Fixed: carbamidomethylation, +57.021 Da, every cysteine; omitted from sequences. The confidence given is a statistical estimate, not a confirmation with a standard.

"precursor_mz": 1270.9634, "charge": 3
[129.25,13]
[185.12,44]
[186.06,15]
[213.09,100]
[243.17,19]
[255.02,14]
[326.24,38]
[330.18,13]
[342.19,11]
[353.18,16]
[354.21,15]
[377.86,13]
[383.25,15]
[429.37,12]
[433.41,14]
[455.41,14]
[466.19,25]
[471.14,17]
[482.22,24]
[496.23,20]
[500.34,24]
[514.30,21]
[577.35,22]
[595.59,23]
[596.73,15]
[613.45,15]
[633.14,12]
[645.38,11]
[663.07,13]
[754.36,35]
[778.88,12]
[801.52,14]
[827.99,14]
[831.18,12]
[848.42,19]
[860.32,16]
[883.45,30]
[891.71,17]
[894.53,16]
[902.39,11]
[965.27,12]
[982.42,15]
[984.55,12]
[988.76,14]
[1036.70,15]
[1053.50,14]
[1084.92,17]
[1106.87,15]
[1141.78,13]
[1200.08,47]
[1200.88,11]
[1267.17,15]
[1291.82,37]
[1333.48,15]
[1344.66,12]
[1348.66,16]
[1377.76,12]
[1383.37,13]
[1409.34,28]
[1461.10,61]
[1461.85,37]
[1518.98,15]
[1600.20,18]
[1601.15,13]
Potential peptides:
1. IVIESAYDPAGIALGASIACSGPCLTAVAVEPHGAGCR (90%)
Molecular formula: C163H264N46O53S3
Theoretical neutral mass: 3809.8539 Da
Intensity explained: 37%
Bonds covered: 11 of 37
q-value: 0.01
Source protein: Riboflavin synthase (ribE, A0A1P8QSA8)
Protein positions: 24-61
Taxon: Methylorubrum extorquens
Peaks accounted for: 185.12: a2, 213.09: b2, 326.24: b3, 377.86: y7++, 455.41: b4, 514.30: a5, 613.45: b6, 663.07: y13++, 754.36: y7, 883.45: y8, 982.42: y9, 1053.50: y10, 1291.82: y26++, 1461.10: y30++, 1600.20: y32++

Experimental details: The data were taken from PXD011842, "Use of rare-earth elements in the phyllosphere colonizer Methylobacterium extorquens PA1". The sample under study is from Methylorubrum extorquens PA1. Sample details: strain: PA1; material: bacterial cells. enzyme=trypsin. Acquisition details: instrument Orbitrap Fusion, fragmentation HCD. Fragment tolerance: 0.5 m/z.